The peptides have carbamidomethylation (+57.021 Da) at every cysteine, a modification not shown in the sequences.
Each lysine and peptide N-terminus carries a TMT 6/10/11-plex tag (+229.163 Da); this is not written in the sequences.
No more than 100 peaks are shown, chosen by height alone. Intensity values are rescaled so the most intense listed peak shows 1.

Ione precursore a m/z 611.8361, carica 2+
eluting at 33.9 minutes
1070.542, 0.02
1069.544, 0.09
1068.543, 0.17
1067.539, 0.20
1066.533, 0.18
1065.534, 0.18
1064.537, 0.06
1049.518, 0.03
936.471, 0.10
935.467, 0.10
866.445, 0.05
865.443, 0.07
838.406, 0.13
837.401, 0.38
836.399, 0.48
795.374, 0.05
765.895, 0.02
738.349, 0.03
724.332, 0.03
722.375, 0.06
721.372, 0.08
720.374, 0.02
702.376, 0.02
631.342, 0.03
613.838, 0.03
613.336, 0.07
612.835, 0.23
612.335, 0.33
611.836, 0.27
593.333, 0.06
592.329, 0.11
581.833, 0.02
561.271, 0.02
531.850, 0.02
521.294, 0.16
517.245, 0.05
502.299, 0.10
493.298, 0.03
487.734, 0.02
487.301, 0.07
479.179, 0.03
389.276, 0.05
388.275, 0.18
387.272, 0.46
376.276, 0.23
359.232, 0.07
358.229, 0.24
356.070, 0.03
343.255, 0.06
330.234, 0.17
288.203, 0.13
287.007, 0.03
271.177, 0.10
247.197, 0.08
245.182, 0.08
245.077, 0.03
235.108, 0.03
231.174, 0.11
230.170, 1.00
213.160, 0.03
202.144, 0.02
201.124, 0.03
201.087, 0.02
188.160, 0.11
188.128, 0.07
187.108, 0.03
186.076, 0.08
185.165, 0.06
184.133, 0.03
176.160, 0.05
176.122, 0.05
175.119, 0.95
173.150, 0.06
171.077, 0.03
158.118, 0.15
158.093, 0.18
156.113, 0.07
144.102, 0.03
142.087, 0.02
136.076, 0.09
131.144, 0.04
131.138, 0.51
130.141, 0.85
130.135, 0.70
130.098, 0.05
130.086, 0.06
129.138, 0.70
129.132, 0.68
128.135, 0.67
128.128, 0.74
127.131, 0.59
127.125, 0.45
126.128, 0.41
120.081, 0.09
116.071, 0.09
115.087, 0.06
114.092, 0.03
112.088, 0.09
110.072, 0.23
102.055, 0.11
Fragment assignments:
175.119 → y1
288.203 → y2
387.272 → y3
502.299 → y4
631.342 → y5
702.376 → y6
865.443 → y7
358.229 → b1
521.294 → b2
592.329 → b3
721.372 → b4
836.399 → b5
935.467 → b6
158.093 → y1-NH3
271.177 → y2-NH3
330.234 → a1
493.298 → a2
611.836 → prec 2+
185.165 → VI-CO internal
201.087 → AE internal
213.160 → VI internal
235.108 → YA internal
245.077 → ED internal
479.179 → YAED internal
102.055 → immonium E
112.088 → immonium R-NH3
136.076 → immonium Y
230.170 → tag ion
126.128 → reporter
127.125 → reporter
127.131 → reporter
128.128 → reporter
128.135 → reporter
129.132 → reporter
129.138 → reporter
130.135 → reporter
130.141 → reporter
131.138 → reporter
131.144 → reporter
176.122 → y1 13C
231.174 → tag ion 13C
359.232 → b1 13C
388.275 → y3 13C
389.276 → y3 13C2
593.333 → b3 13C
612.335 → prec 2+ 13C
612.835 → prec 2+ 13C2
613.336 → prec 2+ 13C3
722.375 → b4 13C
837.401 → b5 13C
838.406 → b5 13C2
866.445 → y7 13C
936.471 → b6 13C
Match: QYAEDVIR [99%]
Mods: only the fixed ones
Calculated monoisotopic mass: 1221.6556 Da
Bond coverage: 7 of 7
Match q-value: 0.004
Organism: Mus musculus
Precursor neutral mass: 1221.658 Da
Stretches of unproven order: none

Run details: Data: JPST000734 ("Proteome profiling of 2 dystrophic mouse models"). Sample: Mus musculus. The digest was prepared with trypsin. Acquisition: HCD on Q Exactive.